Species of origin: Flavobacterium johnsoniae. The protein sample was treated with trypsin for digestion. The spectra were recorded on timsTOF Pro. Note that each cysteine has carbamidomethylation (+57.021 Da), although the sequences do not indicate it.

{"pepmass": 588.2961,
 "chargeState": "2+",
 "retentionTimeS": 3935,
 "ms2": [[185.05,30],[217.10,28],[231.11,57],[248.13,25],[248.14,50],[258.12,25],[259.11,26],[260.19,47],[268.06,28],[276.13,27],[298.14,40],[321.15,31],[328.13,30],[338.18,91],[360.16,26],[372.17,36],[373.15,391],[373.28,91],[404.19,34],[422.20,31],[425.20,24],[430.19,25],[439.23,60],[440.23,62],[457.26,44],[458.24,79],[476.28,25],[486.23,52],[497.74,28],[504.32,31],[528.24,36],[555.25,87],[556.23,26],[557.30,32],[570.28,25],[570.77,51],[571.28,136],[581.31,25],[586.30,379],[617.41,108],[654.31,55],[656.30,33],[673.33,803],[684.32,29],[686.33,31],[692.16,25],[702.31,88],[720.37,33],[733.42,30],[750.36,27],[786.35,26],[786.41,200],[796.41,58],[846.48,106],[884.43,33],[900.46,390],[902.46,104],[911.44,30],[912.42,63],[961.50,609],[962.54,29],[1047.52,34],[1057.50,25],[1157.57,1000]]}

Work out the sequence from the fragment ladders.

Neutral precursor mass: 1174.578 Da, from m/z 588.2961 at charge 2+.

y ladder (C-terminus first), start = water + proton (19.018):
y2 338.18: +319.16 = a gap consistent with R + Y
y3 439.23: +101.05 = T
y4 586.30: +147.07 = F
y5 673.33: +87.03 = S
y6 786.41: +113.08 = L/I
y7 900.46: +114.05 = N
y8 1047.52: +147.06 = F
Intact peptide (MH+) less the final y ion: 128.06 = Q

From these steps alone: QFNLSFT<319.16>. Read L as L or I.

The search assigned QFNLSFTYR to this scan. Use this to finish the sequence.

- YR: calculated 319.164, observed 319.16
The peptide's calculated mass is 1174.577 Da.

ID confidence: firm, 99%
Assigned peaks:
ion	m/z
b2-H2O	258.12
b2-NH3	259.11
y2	338.18
b3-H2O	372.17
b3-NH3	373.15
y3-NH3	422.20
y3	439.23
b4-NH3	486.23
y4	586.30
y5-NH3	656.30
y5	673.33
y6	786.41
y7	900.46
y8	1047.52